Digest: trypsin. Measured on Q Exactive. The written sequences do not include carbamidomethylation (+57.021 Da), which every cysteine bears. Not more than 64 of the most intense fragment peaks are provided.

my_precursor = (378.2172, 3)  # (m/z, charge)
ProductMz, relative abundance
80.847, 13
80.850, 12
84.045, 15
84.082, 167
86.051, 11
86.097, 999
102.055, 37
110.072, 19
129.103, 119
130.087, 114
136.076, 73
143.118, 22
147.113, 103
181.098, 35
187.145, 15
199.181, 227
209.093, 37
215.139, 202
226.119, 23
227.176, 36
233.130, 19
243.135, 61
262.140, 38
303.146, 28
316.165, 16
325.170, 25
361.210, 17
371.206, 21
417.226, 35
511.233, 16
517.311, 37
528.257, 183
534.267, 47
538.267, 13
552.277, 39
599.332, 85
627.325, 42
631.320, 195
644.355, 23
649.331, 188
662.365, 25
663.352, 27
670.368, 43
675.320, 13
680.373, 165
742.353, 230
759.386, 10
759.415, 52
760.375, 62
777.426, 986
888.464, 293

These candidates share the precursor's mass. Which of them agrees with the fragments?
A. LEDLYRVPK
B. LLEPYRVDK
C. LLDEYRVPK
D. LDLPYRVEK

Answer: B
Ion types: b and y; matched: 2 for A, 7 for B, 2 for C and 1 for D.

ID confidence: firm, 99%
Fragment matches: Imm-L/I (86.097) | y6 (777.426) | y7-H2O (888.464) | a2 (199.181) | int LE-CO (215.139) | int PYRVD (631.320) | Imm-K-NH3 (84.082) | y5 (680.373) | y1-H2O (129.103) | y1-NH3 (130.087) | y1 (147.113) | Imm-Y (136.076) | int LE (243.135) | y6-H2O (759.415) | int YRVD (534.267) | y2 (262.140) | y4 (517.311) | Imm-E (102.055) | b2 (227.176) | int PYR (417.226) | y5-NH3 (663.352) | y5-H2O (662.365) | int RVD (371.206) | y3 (361.210) | Imm-E-H2O (84.045)